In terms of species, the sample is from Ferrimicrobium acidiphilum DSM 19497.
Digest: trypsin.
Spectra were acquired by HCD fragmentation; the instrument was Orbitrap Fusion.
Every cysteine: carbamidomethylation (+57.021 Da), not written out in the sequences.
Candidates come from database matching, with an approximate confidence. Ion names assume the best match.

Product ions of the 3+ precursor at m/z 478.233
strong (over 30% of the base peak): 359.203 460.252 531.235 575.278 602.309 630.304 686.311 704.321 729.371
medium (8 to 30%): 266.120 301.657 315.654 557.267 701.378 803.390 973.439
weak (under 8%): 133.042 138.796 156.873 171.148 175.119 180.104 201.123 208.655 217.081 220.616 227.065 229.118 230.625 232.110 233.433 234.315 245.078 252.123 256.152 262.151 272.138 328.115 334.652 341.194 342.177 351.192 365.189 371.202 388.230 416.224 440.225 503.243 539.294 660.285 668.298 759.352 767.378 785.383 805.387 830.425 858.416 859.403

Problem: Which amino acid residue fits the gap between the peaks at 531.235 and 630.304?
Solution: The residue mass of valine (V) is 99.068, which matches the gap of 99.069.

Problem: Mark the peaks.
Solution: y1 +R 175.12, y2 +S 262.15, y3 +P 359.20, y3(2+) 180.10, y4 +T 460.25, y5 +D 575.28, y6 +E 704.32, y7 +V 803.39, b2 +DR 272.14, b3 +V 371.20, b4 +C 531.24, b4(2+) 266.12, b5 +V 630.30, b5(2+) 315.65, b6 +V 729.37, b6(2+) 365.19, b7 +E 858.42, b8 +D 973.44, y3-H2O 341.19, y3-NH3 342.18, y5-H2O 557.27, y6-H2O 686.31, y7-H2O 785.38, a4 503.24, a5 602.31, a6 701.38, VE-CO internal 201.12, DT internal 217.08, ED-H2O internal 227.07, VE internal 229.12, ED internal 245.08, imm. C(cam) 133.04

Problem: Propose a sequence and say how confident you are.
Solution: DRVCVVEDTPSR
Assignment confidence: 0.99

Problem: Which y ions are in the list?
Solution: y1, y2, y3, y4, y5, y6 and y7.

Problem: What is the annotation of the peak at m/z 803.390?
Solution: For m/z 803.390, the assignment is y7: the last 7 residues (VEDTPSR), charge 1+.

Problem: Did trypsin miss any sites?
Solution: The peptide has 1, after R2.

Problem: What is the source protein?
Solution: Orotate phosphoribosyltransferase (pyrE, A0A0D8FVG3), residues 122 to 133.